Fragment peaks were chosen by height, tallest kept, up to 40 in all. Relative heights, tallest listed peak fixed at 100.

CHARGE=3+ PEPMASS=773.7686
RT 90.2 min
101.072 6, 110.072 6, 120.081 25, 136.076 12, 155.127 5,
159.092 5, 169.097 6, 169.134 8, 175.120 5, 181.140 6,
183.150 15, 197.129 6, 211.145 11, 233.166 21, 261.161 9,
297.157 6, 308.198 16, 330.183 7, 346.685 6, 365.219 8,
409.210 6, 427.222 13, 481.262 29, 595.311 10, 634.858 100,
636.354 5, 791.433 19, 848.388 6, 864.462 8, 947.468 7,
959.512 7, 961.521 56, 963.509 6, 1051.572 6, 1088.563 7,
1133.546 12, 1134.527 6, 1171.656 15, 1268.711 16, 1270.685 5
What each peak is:
181.14: y1
864.46: y7
961.52: y8
481.26: y8^2
1171.66: y10
1268.71: y11
634.86: y11^2
261.16: b2
233.17: a2
169.10: int PA
169.13: int PV-28
183.15: int IP-28
197.13: int PV
211.15: int IP
308.20: int PPI
365.22: int PAPV
427.22: int PLSE
595.31: int PLSEPA
101.07: imm. Q
120.08: imm. F
First choice: FIPLSEPAPVPPIPNEQQLAR[Label:13C(6)] (confidence 90%)
Formula: C101[13C]6H169N27O30 | Calculated monoisotopic mass: 2318.2730 Da | Bonds covered: 6 of 20 | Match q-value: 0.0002 | Protein: COP9 signalosome complex subunit 8 (COPS8, Q99627) | Protein positions: 179-199 | Observed mass: 2318.284 Da | Order not fixed by the main ion series: F1-I2, P3-V10, P12-I13, N15-A20

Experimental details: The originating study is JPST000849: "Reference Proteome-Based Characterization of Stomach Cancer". Taxonomy: Homo sapiens. Recorded for this sample: strain: SNU-16; material: cells; health: stomach cancer; fraction: fraction 6. For digestion, trypsin was used. The instrument was Q Exactive, and the fragmentation method was HCD.